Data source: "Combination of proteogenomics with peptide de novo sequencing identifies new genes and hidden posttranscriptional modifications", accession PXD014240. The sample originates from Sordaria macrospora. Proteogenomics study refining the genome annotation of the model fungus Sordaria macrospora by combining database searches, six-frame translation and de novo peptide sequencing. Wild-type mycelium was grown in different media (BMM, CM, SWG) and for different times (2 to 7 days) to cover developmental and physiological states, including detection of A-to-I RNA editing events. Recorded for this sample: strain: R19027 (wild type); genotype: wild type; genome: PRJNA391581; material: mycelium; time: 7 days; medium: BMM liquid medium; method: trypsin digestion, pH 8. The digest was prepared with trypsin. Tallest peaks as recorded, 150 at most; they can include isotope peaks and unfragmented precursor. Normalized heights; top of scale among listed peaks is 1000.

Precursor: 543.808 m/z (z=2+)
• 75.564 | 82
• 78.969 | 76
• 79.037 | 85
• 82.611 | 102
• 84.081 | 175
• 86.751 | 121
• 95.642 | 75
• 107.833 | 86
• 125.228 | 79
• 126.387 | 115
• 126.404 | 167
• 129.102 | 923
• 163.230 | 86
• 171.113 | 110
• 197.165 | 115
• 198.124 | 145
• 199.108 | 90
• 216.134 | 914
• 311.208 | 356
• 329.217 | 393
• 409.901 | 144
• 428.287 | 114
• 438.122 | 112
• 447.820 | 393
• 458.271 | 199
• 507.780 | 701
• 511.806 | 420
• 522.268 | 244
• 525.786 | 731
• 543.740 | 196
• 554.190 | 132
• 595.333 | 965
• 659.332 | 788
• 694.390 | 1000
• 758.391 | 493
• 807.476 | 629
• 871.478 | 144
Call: SKIVHSIM[Oxidation]R [very strong]
Chemical formula: C46H83N15O13S; Calculated monoisotopic mass: 1085.6015 Da; Share of listed intensity explained: 52%; Bonds covered: 4 of 8; Protein match: Eukaryotic translation initiation factor 2 subunit alpha (SMACR_00938, A0A8S8ZPQ3); Residues: 105-113; Protein's organism: Sordaria macrospora; Measured neutral mass: 1085.601 Da; Stretches of unproven order: S1-K2, S6-R9
What each peak is: 522.27 y4 | 659.33 y5 | 758.39 y6 | 871.48 y7 | 216.13 b2 | 329.22 b3 | 428.29 b4 | 458.27 y4-CH4SO | 595.33 y5-CH4SO | 807.48 y7-CH4SO | 198.12 b2-H2O | 199.11 b2-NH3 | 311.21 b3-H2O | 511.81 precursor-CH4SO++ | 84.08 imm. K-NH3